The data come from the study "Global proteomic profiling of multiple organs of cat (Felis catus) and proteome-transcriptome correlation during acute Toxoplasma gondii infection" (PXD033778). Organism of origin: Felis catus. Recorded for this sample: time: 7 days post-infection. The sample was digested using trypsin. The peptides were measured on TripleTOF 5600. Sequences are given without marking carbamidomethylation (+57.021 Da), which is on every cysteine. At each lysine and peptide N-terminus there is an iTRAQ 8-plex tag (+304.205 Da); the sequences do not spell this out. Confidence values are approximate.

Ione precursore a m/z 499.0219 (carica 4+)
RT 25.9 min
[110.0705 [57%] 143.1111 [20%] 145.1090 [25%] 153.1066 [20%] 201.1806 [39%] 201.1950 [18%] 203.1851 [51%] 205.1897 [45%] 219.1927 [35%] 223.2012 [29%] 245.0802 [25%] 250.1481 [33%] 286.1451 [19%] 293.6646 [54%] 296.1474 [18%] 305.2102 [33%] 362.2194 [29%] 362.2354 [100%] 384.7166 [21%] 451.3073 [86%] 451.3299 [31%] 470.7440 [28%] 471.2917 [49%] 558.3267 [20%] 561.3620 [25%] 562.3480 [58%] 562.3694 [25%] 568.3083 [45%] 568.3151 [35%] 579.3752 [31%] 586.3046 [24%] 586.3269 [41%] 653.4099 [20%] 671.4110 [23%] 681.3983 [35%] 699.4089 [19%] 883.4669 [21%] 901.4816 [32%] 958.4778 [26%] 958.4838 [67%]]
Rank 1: GHSLSDGLDEVQK 0.99
Mods: only the fixed ones
Bond coverage: 7 of 12
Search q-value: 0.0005
Organism: Felis catus
Precursor neutral mass: 1992.058 Da
Order not shown by the fragments: S5-D6, L8-V11, Q12-K13
Peak assignments:
[110.0705 [57%][Imm-H] 143.1111 [20%][?] 145.1090 [25%][?] 153.1066 [20%][?] 201.1806 [39%][?] 201.1950 [18%][?] 203.1851 [51%][?] 205.1897 [45%][?] 219.1927 [35%][?] 223.2012 [29%][?] 245.0802 [25%][?] 250.1481 [33%][b2(2+)] 286.1451 [19%][?] 293.6646 [54%][b3(2+)] 296.1474 [18%][?] 305.2102 [33%][cleaved tag] 362.2194 [29%][?] 362.2354 [100%][b1] 384.7166 [21%][b5-H2O(2+)] 451.3073 [86%][?] 451.3299 [31%][?] 470.7440 [28%][b7-H2O(2+)] 471.2917 [49%][a2] 558.3267 [20%][a3] 561.3620 [25%][y2-H2O] 562.3480 [58%][y2-NH3] 562.3694 [25%][?] 568.3083 [45%][?] 568.3151 [35%][b3-H2O] 579.3752 [31%][y2] 586.3046 [24%][?] 586.3269 [41%][b3] 653.4099 [20%][?] 671.4110 [23%][a4] 681.3983 [35%][b4-H2O] 699.4089 [19%][b4] 883.4669 [21%][b6-H2O] 901.4816 [32%][b6] 958.4778 [26%][?] 958.4838 [67%][b7]]